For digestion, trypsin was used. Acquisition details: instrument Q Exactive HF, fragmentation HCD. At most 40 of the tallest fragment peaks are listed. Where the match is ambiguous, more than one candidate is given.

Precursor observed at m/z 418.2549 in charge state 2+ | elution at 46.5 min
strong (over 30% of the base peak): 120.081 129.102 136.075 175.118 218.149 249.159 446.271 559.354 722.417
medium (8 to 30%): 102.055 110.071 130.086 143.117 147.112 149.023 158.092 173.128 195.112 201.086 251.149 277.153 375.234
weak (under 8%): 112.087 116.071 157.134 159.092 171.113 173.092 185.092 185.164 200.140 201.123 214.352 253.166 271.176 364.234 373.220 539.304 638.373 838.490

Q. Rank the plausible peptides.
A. LYLASLR (confidence 0.99)

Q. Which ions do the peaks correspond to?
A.
imm(R-17): 112.087
imm(Y): 136.075
y1-17: 158.092
internal SL-28: 173.128
y1: 175.118
internal SL: 201.123
a2: 249.159
y2-17: 271.176
b2: 277.153
y3: 375.234
y4: 446.271
y5: 559.354
y6: 722.417